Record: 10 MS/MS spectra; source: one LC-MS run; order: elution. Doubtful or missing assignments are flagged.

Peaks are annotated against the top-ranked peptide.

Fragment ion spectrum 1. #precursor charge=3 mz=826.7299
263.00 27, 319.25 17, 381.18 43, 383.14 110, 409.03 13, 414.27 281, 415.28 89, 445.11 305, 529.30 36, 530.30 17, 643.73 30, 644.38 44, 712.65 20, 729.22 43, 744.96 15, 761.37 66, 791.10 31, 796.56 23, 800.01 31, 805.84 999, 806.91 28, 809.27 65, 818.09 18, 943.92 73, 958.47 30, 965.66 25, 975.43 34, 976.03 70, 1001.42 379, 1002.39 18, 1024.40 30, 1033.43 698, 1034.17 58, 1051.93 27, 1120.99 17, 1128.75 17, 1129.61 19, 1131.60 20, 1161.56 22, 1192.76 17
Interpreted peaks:
ion	m/z
y4	414.27
y4 isotope	415.28
y5	529.30
y5 isotope	530.30
y13 2+	643.73
b14 2+	796.56
y10	958.47
y20 2+	965.66
b18 2+	975.43
b19 2+	1033.43
Candidate sequences: {"[TMT6plex]-M[Oxidation]ATTGTPTADRGDAAATDDPAAR": 0.90}
Mass error: +0.9 ppm
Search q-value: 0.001
Precursor neutral mass: 2477.168 Da

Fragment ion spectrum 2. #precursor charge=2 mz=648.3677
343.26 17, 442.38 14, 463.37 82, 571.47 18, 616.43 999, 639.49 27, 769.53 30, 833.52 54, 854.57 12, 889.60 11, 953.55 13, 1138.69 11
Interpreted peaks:
ion	m/z
b2	442.38
y2	463.37
b3	571.47
p-H2O 2+	639.49
b5	833.52
y6	953.55
Candidate sequences: {"[TMT6plex]-LVEM[Oxidation]DSK[TMT6plex]": 0.90}
Mass error: +0.0 ppm
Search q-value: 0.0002
Precursor neutral mass: 1294.721 Da

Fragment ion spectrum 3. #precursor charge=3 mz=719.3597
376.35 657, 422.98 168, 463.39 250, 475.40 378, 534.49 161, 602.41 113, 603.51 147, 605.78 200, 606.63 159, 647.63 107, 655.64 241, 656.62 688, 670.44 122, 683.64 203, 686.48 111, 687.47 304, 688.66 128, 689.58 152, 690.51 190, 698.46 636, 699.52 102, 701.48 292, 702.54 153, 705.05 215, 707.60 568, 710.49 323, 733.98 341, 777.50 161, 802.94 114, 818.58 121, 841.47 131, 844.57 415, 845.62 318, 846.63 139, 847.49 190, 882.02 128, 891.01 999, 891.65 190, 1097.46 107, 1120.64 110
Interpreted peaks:
ion	m/z
y1	376.35
y2	475.40
y3	603.51
b8 2+	605.78
b10-H2O 2+	689.58
y4	690.51
b10 2+	698.46
b11 2+	733.98
b12 2+	777.50
y6	818.58
b13 2+	841.47
b14-H2O 2+	882.02
b14 2+	891.01
b7	1097.46
Candidate sequences: {"[TMT6plex]-SEMM[Oxidation]EEDLQGASQVK[TMT6plex]": 0.50, "[TMT6plex]-SEM[Oxidation]MEEDLQGASQVK[TMT6plex]": 0.40}
The doubt is over which residue is modified.
Precursor neutral mass: 2155.057 Da

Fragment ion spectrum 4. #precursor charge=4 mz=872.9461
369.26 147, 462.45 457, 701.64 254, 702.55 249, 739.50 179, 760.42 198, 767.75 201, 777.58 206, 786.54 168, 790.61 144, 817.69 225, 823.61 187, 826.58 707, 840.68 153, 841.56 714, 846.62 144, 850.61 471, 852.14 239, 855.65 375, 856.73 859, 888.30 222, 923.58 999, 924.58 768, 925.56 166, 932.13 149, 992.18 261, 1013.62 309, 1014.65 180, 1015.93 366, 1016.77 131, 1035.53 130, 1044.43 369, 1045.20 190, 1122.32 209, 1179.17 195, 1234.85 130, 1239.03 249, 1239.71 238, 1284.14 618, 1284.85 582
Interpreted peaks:
ion	m/z
y3	369.26
y8 2+	462.45
b5	701.64
y7	826.58
b7	855.65
b16 2+	888.30
y8	923.58
b9	1013.62
b9 isotope	1014.65
b19 2+	1015.93
b20 2+	1044.43
y24 2+	1239.03
b25 2+	1284.14
Candidate sequences: {"[TMT6plex]-GTEPSPGGTPQPSRPVSPAGPPEGVPEEAQPPR": 0.90}
Mass error: +0.5 ppm
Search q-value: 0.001
Precursor neutral mass: 3487.755 Da

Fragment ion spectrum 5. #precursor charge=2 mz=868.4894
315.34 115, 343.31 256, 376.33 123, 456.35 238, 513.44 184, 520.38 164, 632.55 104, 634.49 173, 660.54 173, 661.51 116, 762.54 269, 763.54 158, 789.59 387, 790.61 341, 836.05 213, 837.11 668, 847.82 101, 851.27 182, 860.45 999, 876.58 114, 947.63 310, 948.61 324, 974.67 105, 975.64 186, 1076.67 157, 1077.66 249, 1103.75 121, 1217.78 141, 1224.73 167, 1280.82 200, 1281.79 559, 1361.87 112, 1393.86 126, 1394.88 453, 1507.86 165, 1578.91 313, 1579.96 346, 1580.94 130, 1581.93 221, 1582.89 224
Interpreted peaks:
ion	m/z
a1	315.34
b1	343.31
y1	376.33
b2	456.35
b3	513.44
y3	520.38
a4	632.55
y4	634.49
b4	660.54
y6	762.54
y6 isotope	763.54
b5	789.59
y7	876.58
y8	947.63
b7	974.67
y9	1076.67
y11	1280.82
y12	1393.86
Candidate sequences: {"[TMT6plex]-LLGFEANGANGSK[TMT6plex]": 0.99}
Mass error: -1.6 ppm
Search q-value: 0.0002
Precursor neutral mass: 1734.964 Da

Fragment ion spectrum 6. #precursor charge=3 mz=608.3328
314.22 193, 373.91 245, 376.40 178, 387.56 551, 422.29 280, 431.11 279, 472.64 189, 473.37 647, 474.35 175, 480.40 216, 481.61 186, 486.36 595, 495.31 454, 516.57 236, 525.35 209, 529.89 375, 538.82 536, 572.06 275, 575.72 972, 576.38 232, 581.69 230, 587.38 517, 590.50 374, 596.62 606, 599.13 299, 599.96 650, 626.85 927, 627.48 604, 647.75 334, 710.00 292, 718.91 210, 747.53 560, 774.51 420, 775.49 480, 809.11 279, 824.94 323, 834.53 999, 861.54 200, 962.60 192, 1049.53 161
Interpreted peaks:
ion	m/z
b3 2+	314.22
b2	480.40
b6-H2O 2+	486.36
b6 2+	495.31
y9-H2O 2+	516.57
y9 2+	525.35
b7-H2O 2+	529.89
b7 2+	538.82
y5	587.38
y10 2+	599.13
b3	627.48
b10-H2O 2+	710.00
b10 2+	718.91
y6	747.53
b4	774.51
b11 2+	775.49
b12 2+	824.94
y7	834.53
b5	861.54
y8	962.60
y9	1049.53
Candidate sequences: {"[TMT6plex]-HLFFSQSC[Carbamidomethyl]SLLVR": 0.99}
Mass error: +0.2 ppm
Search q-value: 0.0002
Precursor neutral mass: 1821.977 Da

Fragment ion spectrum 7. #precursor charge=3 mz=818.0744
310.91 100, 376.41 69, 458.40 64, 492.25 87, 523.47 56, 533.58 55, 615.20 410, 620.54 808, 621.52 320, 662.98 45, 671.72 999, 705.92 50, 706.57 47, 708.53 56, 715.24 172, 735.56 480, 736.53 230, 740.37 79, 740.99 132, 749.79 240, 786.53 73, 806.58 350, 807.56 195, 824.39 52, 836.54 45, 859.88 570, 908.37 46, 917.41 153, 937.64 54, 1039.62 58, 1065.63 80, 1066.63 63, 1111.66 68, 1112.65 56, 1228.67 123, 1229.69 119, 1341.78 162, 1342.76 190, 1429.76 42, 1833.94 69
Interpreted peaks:
ion	m/z
y3 2+	310.91
y1	376.41
b2	458.40
y2	523.47
b8 2+	615.20
y3	620.54
y3 isotope	621.52
b9 2+	671.72
b10-H2O 2+	705.92
b4	708.53
b10 2+	715.24
y4	735.56
y4 isotope	736.53
b11-H2O 2+	749.79
y5	806.58
y5 isotope	807.56
b5	836.54
b13 2+	859.88
b14 2+	917.41
y6	937.64
b7	1065.63
b7 isotope	1066.63
y8	1111.66
y8 isotope	1112.65
b8	1228.67
b8 isotope	1229.69
b9	1341.78
Candidate sequences: {"[TMT6plex]-EVSYQNDYISSMADPFK[TMT6plex]": 0.99}
Mass error: -0.8 ppm
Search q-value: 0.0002
Precursor neutral mass: 2451.201 Da

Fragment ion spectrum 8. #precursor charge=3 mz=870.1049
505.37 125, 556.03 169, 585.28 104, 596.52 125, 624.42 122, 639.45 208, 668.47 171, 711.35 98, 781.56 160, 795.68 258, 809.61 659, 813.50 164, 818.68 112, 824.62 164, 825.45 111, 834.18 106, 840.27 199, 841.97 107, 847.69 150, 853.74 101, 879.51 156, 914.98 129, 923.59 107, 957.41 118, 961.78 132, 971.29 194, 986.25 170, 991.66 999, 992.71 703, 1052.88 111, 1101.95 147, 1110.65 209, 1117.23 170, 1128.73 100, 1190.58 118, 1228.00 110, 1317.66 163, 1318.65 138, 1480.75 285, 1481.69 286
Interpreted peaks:
ion	m/z
y2	505.37
b3	639.45
y3	668.47
y4	781.56
b12 2+	809.61
b6	957.41
b15 2+	971.29
y6	991.66
y6 isotope	992.71
b16 2+	1052.88
y7-H2O	1110.65
b17 2+	1117.23
y7	1128.73
b10	1317.66
b10 isotope	1318.65
b11	1480.75
b11 isotope	1481.69
Candidate sequences: {"[TMT6plex]-FFDSAC[Carbamidomethyl]TMGAYHPLLYEK[TMT6plex]": 0.99}
Mass error: +0.8 ppm
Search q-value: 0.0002
Precursor neutral mass: 2607.293 Da

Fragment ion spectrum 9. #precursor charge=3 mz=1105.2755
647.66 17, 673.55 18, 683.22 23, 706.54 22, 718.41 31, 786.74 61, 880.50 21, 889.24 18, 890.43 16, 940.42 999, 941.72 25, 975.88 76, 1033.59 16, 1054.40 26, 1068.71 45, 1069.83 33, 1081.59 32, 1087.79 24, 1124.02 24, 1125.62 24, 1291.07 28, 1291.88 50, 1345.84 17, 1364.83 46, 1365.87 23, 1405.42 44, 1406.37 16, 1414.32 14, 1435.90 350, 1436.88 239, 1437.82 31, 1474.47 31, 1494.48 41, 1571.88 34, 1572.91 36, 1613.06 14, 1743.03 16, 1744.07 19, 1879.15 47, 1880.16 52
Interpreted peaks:
ion	m/z
y12 2+	786.74
y15 2+ or b7	940.42
y16 2+	975.88
b8	1068.71
b8 isotope	1069.83
y20 2+	1124.02
b9	1125.62
y10	1345.84
b12	1364.83
b12 isotope	1365.87
b13	1435.90
b13 isotope	1436.88
y12	1571.88
y12 isotope	1572.91
b16	1743.03
b16 isotope	1744.07
y15	1879.15
y15 isotope	1880.16
Candidate sequences: {"[TMT6plex]-QGSLPDIQGPAAAPPLPEPSLTDTQVQK[TMT6plex]": 0.90}
Mass error: +2.3 ppm
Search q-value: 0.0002
Precursor neutral mass: 3312.805 Da

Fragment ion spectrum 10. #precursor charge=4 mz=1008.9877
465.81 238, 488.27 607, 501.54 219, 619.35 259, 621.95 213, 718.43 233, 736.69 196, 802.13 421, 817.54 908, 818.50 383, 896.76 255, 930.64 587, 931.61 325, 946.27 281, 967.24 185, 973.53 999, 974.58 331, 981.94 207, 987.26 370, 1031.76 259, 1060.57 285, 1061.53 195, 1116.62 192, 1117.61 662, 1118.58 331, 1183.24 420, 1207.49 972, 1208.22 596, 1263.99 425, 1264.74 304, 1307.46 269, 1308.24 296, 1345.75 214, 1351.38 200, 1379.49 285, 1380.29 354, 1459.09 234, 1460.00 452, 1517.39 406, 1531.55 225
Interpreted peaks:
ion	m/z
b7 2+	465.81
y4	488.27
b8 2+	501.54
y5	619.35
b5	718.43
b6	817.54
b6 isotope	818.50
b16 2+	896.76
b7	930.64
b7 isotope	931.61
b17 2+	946.27
y8	973.53
y8 isotope	974.58
y19 2+	987.26
y9	1060.57
y9 isotope	1061.53
b9	1116.62
y10	1117.61
y10 isotope	1118.58
y24 2+	1207.49
y25 2+	1263.99
y26 2+	1307.46
y28 2+	1379.49
b28 2+ or y29 2+	1459.09
Candidate sequences: {"[TMT6plex]-SAC[Carbamidomethyl]LGVLADC[Carbamidomethyl]GSSINGVAVGAADNSINLGSPEQMPSER": 0.90}
Mass error: +0.7 ppm
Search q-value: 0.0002
Precursor neutral mass: 4031.922 Da

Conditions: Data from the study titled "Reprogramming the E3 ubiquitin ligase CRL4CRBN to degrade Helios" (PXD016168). The analysed material came from Homo sapiens. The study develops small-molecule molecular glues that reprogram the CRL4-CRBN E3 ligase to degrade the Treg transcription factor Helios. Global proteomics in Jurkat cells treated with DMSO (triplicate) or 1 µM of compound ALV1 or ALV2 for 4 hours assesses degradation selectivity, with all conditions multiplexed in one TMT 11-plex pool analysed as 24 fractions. Cleaved with trypsin. Fragmentation by CID; spectra measured on Orbitrap Fusion Lumos. Fragments were measured at unit resolution, so match them within 0.5 m/z.